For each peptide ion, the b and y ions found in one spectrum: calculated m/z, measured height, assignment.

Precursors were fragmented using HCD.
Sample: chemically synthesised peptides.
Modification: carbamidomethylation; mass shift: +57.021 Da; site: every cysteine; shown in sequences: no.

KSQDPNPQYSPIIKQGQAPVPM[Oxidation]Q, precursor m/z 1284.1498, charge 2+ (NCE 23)
459.220 | 999 = b4
391.165 | 839 = y3
1089.071 | 819 = b20++
1055.043 | 450 = y19++
587.286 | 340 = y5
670.315 | 180 = b6
1211.115 | 140 = b22++
1145.522 | 120 = b10
1058.490 | 110 = b9
658.323 | 100 = y6
1099.556 | 100 = y10
1220.102 | 100 = y22++
843.403 | 60 = y8
895.427 | 50 = b8
971.461 | 50 = y9
991.010 | 50 = b18++
1422.777 | 40 = y13
1176.586 | 30 = y21++
1212.641 | 30 = y11
1355.659 | 30 = b12
1468.743 | 30 = b13
344.193 | 20 = b3
949.496 | 20 = y17++
1039.537 | 20 = b19++
1112.557 | 20 = y20++
786.381 | 10 = y7
1509.809 | 10 = y14

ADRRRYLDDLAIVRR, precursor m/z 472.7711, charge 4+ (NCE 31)
364.250 | 999 = y6++
175.119 | 450 = y1
421.764 | 240 = y7++
463.937 | 200 = y11+++
387.863 | 180 = b9+++
430.288 | 150 = y3
571.988 | 140 = b14+++
617.351 | 100 = y10++
272.190 | 90 = y4++
515.971 | 90 = y12+++
479.277 | 80 = y8++
307.708 | 60 = y5++
523.778 | 60 = b8++
331.220 | 50 = y2
466.265 | 50 = b7++
543.373 | 50 = y4
581.292 | 50 = b9++
215.648 | 40 = y3++
535.819 | 40 = y9++
673.352 | 40 = b11++
425.558 | 30 = b10+++
328.191 | 20 = b5++
349.521 | 20 = b8+++
614.410 | 20 = y5
637.834 | 10 = b10++
779.428 | 10 = b13++

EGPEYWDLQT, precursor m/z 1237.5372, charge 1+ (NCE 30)
576.230 | 999 = b5
762.309 | 694 = b6
284.124 | 666 = b3
990.420 | 611 = b8
877.336 | 500 = b7
413.167 | 444 = b4

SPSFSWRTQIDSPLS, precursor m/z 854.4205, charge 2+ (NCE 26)
316.187 | 999 = y3
1392.654 | 639 = b12
801.899 | 480 = b14++
696.831 | 400 = b12++
745.357 | 400 = b13++
1305.622 | 340 = b11
403.219 | 330 = y4
1190.595 | 300 = b10
653.315 | 220 = b11++
1077.511 | 180 = b9
1289.648 | 170 = y11
185.092 | 130 = b2
848.405 | 110 = b7
1202.616 | 110 = y10
631.330 | 100 = y6
518.246 | 90 = y5
595.801 | 90 = b10++
506.225 | 80 = b5
272.124 | 70 = b3
419.193 | 70 = b4
1523.749 | 70 = y13
810.904 | 60 = y14++
1436.717 | 60 = y12
539.259 | 50 = b9++
949.453 | 40 = b8

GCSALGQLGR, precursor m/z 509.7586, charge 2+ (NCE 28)
530.305 | 999 = y5
801.458 | 839 = y8
643.389 | 549 = y6
218.059 | 330 = b2
714.426 | 310 = y7
232.140 | 120 = y2
345.224 | 110 = y3
305.091 | 90 = b3
376.129 | 90 = b4
473.283 | 80 = y4
489.213 | 70 = b5
322.198 | 40 = y6++
175.119 | 30 = y1
481.248 | 30 = y9++
401.233 | 10 = y8++

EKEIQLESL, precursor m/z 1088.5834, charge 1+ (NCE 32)
387.187 | 999 = b3
741.414 | 852 = b6
628.330 | 789 = b5
870.457 | 673 = b7
500.271 | 620 = b4
258.145 | 526 = b2
957.489 | 379 = b8
589.319 | 284 = y5
219.134 | 189 = y2
348.177 | 116 = y3
702.403 | 116 = y6
959.541 | 105 = y8
461.261 | 74 = y4
132.102 | 53 = y1

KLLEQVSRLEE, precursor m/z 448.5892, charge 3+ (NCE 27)
633.320 | 999 = y5
148.060 | 390 = y1
612.372 | 330 = b5
732.389 | 290 = y6
484.313 | 240 = b4
598.854 | 220 = b10++
355.270 | 130 = b3
477.790 | 90 = b8++
546.288 | 90 = y4
306.689 | 60 = b5++
242.186 | 50 = b2
534.332 | 50 = b9++
366.698 | 30 = y6++
711.440 | 30 = b6
242.660 | 20 = b4++
277.103 | 20 = y2
356.224 | 10 = b6++

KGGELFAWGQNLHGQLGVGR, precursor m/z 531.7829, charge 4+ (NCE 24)
618.334 | 999 = y12++
703.377 | 470 = b7
711.373 | 450 = y13++
632.340 | 290 = b6
474.585 | 270 = y13+++
485.272 | 230 = b5
746.892 | 150 = y14++
589.823 | 120 = y11++
525.794 | 110 = y10++
498.264 | 70 = y14+++
445.232 | 50 = b8++
316.674 | 40 = b6++
388.230 | 40 = y4
686.394 | 40 = y7
352.192 | 30 = b7++
412.230 | 30 = y8++
412.558 | 30 = y12+++
889.457 | 30 = b8
232.140 | 20 = y2
372.188 | 20 = b4
473.743 | 20 = b9++
501.314 | 20 = y5
823.453 | 20 = y8
393.551 | 10 = y11+++
547.287 | 10 = y15+++

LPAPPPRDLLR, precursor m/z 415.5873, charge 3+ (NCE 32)
482.290 | 999 = y8++
517.809 | 460 = y9++
566.335 | 330 = y10++
433.764 | 200 = y7++
175.119 | 90 = y1
401.287 | 80 = y3
211.144 | 30 = b2
385.238 | 30 = y6++
516.314 | 20 = y4
769.468 | 20 = y6
866.521 | 20 = y7
957.552 | 10 = b9

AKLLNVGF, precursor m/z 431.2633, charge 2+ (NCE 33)
166.086 | 999 = y1
223.108 | 500 = y2
200.139 | 180 = b2
540.350 | 170 = b5
313.223 | 110 = b3
426.307 | 90 = b4
696.440 | 60 = b7
639.419 | 50 = b6
322.176 | 40 = y3
270.679 | 30 = b5++
436.219 | 20 = y4
790.482 | 20 = y7

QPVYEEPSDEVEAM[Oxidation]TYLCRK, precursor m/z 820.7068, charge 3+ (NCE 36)
840.440 | 999 = y6
576.329 | 641 = y4
739.392 | 641 = y5
1187.555 | 629 = y9
1058.512 | 592 = y8
463.245 | 481 = y3
857.892 | 469 = y14++
987.475 | 358 = y7
303.214 | 247 = y2
325.187 | 210 = b3
1286.623 | 185 = y10
594.281 | 148 = y9++
746.336 | 148 = b6
930.420 | 136 = b8
529.760 | 123 = y8++
643.815 | 123 = y10++
147.113 | 86 = y1
226.119 | 86 = b2
708.336 | 86 = y11++
617.293 | 74 = b5
809.366 | 74 = y13++
1045.447 | 74 = b9
420.723 | 62 = y6++
922.414 | 62 = y15++
370.200 | 49 = y5++
494.241 | 49 = y7++
765.850 | 49 = y12++
1174.490 | 49 = b10
1415.666 | 49 = y11

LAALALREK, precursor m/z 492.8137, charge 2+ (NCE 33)
800.499 | 999 = y7
616.378 | 979 = y5
185.128 | 809 = b2
729.462 | 619 = y6
256.166 | 529 = b3
871.536 | 500 = y8
545.341 | 310 = y4
400.753 | 300 = y7++
436.272 | 220 = y8++
365.235 | 160 = y6++
432.257 | 90 = y3
147.113 | 50 = y1
308.692 | 50 = y5++
369.250 | 40 = b4
440.287 | 30 = b5
276.155 | 20 = y2
838.515 | 20 = b8
709.472 | 10 = b7

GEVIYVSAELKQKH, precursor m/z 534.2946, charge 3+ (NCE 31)
601.830 | 999 = y10++
187.071 | 679 = b2
156.077 | 609 = y1
658.372 | 599 = y11++
286.140 | 490 = b3
520.298 | 350 = y9++
707.906 | 280 = y12++
470.764 | 260 = y8++
940.521 | 210 = y8
1039.589 | 70 = y9
540.325 | 60 = y4
653.409 | 60 = y5
853.489 | 60 = y7
399.224 | 50 = b4
782.452 | 50 = y6
412.230 | 40 = y3
427.248 | 40 = y7++
284.172 | 30 = y2
1202.653 | 30 = y10
327.208 | 20 = y5++

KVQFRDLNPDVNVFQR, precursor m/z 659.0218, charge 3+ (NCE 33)
663.357 | 999 = y5
874.447 | 999 = y14++
762.426 | 931 = y6
923.982 | 795 = y15++
450.246 | 750 = y3
175.119 | 636 = y1
607.320 | 636 = b10++
974.505 | 613 = y8
487.756 | 522 = y8++
501.280 | 454 = b8++
549.314 | 454 = y4
1001.553 | 386 = b8
877.453 | 341 = y7
387.716 | 295 = b6++
810.418 | 295 = y13++
303.178 | 204 = y2
228.171 | 182 = b2
444.259 | 182 = b7++
656.854 | 114 = b11++
549.806 | 91 = b9++
713.875 | 91 = b12++
736.884 | 91 = y12++
887.510 | 91 = b7
356.229 | 68 = b3
1088.548 | 45 = y9
1201.632 | 45 = y10
1213.632 | 45 = b10
330.203 | 23 = b5++